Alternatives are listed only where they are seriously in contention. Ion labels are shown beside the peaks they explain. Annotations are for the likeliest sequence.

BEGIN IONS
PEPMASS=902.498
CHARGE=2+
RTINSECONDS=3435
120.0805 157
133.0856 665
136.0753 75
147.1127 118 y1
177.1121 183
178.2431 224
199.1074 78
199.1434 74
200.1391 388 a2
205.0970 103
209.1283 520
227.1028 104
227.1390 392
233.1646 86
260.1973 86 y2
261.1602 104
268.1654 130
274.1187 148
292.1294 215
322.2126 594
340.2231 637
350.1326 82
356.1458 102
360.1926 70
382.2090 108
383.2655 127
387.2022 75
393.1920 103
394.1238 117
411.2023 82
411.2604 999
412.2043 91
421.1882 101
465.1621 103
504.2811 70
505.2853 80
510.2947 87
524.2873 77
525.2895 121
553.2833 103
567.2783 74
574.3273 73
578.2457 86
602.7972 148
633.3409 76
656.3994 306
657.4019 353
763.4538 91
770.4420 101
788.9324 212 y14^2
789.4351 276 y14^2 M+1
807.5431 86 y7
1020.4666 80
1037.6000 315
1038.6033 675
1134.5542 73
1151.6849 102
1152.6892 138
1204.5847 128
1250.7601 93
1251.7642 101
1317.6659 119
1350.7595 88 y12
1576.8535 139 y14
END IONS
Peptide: NIPEEDAVEHLLALIK, probability 90%
Theoretical neutral mass: 1802.9778 Da
Explained intensity: 12%
Backbone bonds with an ion: 5 of 15
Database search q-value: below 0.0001
Protein match: 4-hydroxy-3-methylbut-2-en-1-yl diphosphate synthase (flavodoxin) (ispG, A0A2M8TVM8)
Location: 614-629
Taxon: Prevotella intermedia
Neutral mass: 1802.981 Da
Likely also present: FGSFIVLPGINPGLLEK [z=2] - b2 205.0970, b3 292.1294, y6 656.3994, y7 770.4420, y10 1037.6000

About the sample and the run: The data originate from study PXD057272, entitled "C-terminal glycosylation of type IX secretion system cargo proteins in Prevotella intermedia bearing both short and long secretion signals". The specimen is from Prevotella intermedia ATCC 25611 = DSM 20706. Digestion protease: trypsin. The experiment used Orbitrap Fusion Lumos as its mass spectrometer.